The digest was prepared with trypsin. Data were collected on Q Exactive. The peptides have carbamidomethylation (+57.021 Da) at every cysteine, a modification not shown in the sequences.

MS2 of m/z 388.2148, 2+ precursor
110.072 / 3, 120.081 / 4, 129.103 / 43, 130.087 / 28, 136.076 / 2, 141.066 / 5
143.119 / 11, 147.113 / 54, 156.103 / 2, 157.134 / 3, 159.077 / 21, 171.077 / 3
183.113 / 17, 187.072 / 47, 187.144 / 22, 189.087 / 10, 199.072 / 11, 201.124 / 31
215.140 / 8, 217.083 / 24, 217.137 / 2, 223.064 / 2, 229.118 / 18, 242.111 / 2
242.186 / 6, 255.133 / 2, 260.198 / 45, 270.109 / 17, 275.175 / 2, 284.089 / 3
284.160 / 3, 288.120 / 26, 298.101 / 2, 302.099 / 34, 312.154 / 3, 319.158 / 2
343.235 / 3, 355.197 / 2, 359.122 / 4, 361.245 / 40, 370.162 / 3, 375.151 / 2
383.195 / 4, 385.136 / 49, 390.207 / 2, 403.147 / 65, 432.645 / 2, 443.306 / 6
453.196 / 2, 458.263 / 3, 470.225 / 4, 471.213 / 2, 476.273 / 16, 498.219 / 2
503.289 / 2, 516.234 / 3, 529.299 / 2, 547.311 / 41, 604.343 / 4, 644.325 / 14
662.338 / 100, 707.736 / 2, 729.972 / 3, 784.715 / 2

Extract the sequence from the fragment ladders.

Precursor neutral mass is 774.415 Da (m/z 388.2148, charge state 2+).

Here is the y series, read from the C-terminus and starting from water plus a proton (19.018):
y1 147.113: +128.095 = K
y2 260.198: +113.085 = L/I
y3 361.245: +101.047 = T
y4 476.273: +115.028 = D
y5 547.311: +71.038 = A
y6 662.338: +115.027 = D
Delta mass, final y ion to intact peptide (MH+): 113.08 = L/I

b fragments, read from the N-terminus, starting with one proton (1.007):
b2 229.118: +228.111 = a mass that would fit D + L/I, or E + V, or M + P
b ion 516.234: +287.116 = a mass that would fit T + W
From the last b ion to the whole peptide (MH+ - H2O): 241.18 = a mass that would fit K + L/I

IDADTLK, calculated mass 774.412 Da, is the peptide that was matched. These steps cannot tell L from I.

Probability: 0.99
Peak annotations:
129.10 y1-18
130.09 y1-17
147.11 y1
159.08 internal-DA-28
187.07 internal-DA
187.14 internal-TL-28
189.09 internal-DT-28
199.07 internal-DT-18
201.12 a2
215.14 internal-TL
217.08 internal-DT
229.12 b2
242.19 y2-18
260.20 y2
270.11 internal-ADT-18
288.12 internal-ADT
302.10 internal-DAD
343.24 y3-18
361.25 y3
403.15 internal-DADT
458.26 y4-18
476.27 y4
498.22 b5-18
516.23 b5
529.30 y5-18
547.31 y5
644.33 y6-18
662.34 y6